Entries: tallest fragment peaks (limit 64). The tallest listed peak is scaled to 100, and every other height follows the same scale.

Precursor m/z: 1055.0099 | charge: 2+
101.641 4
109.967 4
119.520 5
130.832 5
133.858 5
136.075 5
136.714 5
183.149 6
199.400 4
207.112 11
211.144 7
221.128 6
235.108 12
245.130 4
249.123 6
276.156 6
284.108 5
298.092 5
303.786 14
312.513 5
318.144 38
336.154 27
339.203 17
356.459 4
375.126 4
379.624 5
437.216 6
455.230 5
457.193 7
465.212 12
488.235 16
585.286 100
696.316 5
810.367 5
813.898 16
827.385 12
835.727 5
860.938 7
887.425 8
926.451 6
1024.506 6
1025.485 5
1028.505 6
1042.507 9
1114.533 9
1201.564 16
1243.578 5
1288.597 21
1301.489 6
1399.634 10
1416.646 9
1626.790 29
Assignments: 276.156 y2; 488.235 y4; 585.286 y5; 827.385 y7; 926.451 y8; 1114.533 y10; 1201.564 y11; 1288.597 y12; 1416.646 y13; 1626.790 y15; 813.898 y15++; 887.425 y16++; 235.108 b2; 336.154 b3; 696.316 y6-NH3; 810.367 y7-NH3; 1399.634 y13-NH3; 318.144 b3-H2O; 465.212 b4-H2O; 207.112 a2; 183.149 internal PL-CO; 211.144 internal PL; 221.128 internal FT-CO; 245.130 internal FP; 249.123 internal FT; 339.203 internal PLQ; 437.216 internal NQPP
Possible peptides:
- SFTFPLQSSSTVNQPPDEK (99%)
Modifications: none
Elemental formula: C93H141N23O33
Calculated mass: 2108.0062 Da
Precursor mass error: -0.5 ppm
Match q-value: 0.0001
Order not fixed by the main ion series: S1-F2, P5-L6, S10-T11, N13-Q14, P16-D17, E18-K19

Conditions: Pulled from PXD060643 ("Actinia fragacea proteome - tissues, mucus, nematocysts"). The sample material stems from Actinia fragacea. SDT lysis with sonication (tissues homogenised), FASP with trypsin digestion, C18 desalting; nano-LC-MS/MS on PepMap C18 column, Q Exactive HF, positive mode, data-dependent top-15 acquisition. Conditions of this sample: material: nematocysts; extract: SDT buffer protein extract, trypsin digest. The digesting enzyme was trypsin. The measurements were made on Q Exactive HF.